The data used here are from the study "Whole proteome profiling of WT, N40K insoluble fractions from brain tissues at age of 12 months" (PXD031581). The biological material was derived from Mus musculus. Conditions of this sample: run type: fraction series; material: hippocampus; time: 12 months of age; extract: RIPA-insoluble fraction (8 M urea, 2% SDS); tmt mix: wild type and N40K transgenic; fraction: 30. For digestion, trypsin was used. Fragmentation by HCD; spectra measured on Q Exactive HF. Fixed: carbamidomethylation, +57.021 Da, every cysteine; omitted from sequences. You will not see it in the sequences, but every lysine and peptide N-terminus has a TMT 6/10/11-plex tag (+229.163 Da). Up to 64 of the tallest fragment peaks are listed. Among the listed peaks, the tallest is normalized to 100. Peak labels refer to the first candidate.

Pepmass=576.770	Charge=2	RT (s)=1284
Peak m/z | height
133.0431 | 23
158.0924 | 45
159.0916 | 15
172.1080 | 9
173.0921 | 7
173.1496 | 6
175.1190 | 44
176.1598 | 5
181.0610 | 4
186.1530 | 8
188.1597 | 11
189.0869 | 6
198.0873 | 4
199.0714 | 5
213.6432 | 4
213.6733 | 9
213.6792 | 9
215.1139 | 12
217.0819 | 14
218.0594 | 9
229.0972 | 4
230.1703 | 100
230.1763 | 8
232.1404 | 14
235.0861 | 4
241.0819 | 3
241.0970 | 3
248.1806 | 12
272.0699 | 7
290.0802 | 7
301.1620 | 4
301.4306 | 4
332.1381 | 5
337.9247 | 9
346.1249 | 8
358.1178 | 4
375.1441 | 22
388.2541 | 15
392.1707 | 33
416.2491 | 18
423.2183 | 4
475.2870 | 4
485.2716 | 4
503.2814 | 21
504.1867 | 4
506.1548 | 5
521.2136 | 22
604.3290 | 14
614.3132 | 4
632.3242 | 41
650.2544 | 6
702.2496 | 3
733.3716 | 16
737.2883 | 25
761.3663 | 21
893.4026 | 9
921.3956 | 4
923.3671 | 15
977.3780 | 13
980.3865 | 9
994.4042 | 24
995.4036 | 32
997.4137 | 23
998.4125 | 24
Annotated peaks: 175.12 is y1, 232.14 is y2, 392.17 is y3, 521.21 is y4, 650.25 is y5, 737.29 is y6, 416.25 is b1, 503.28 is b2, 632.32 is b3, 761.37 is b4, 921.40 is b5, 158.09 is y1-NH3, 215.11 is y2-NH3, 375.14 is y3-NH3, 504.19 is y4-NH3, 485.27 is b2-H2O, 614.31 is b3-H2O, 388.25 is a1, 475.29 is a2, 604.33 is a3, 733.37 is a4, 893.40 is a5, 189.09 is int SE-CO, 199.07 is int SE-H2O, 217.08 is int SE, 218.06 is int CG, 272.07 is int EC-H2O, 290.08 is int EC, 346.12 is int SEE, 506.15 is int SEEC, 133.04 is immonium C(cam), 159.09 is immonium W, 230.17 is intact tag
Proposed peptide: WSEECGR
Certainty: 0.99
Other possibilities: none close
Formula: C45[13C]4H74N13[15N]O16S; Calculated monoisotopic mass: 1151.5232 Da; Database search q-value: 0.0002; Protein match: Adhesion G protein-coupled receptor B2 (Adgrb2, Q8CGM1); Protein positions: 195-201; Protein's organism: Mus musculus; Neutral mass: 1151.525 Da